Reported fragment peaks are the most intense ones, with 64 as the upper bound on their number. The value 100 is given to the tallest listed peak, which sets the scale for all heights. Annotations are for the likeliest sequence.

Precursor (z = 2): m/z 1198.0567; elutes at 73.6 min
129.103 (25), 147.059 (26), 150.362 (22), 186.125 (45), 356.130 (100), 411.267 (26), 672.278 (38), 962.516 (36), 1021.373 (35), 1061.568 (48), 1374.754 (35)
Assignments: 356.130 is y(2), 672.278 is y(6), 1021.373 is y(9), 962.516 is b(9), 1061.568 is b(10), 1374.754 is b(13), 186.125 is internal-GK
Top candidate: STGKPTLYNVSLIM(+15.99)SDTGGTC(+71.04)Y, uncertain

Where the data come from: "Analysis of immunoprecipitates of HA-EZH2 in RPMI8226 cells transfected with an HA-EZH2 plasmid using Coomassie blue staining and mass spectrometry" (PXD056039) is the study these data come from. Derived from Homo sapiens. Sample details: strain: RPMI8226; material: myeloma cell line immunoprecipitate; genotype: transfected with HA-EZH2 plasmid; treatment: anti-HA immunoprecipitation (bait HA-EZH2); extract: anti-HA immunoprecipitate, SDS-PAGE gel band, trypsin digest. Proteolysis: trypsin. Note that the data were acquired on LTQ Orbitrap with HCD fragmentation.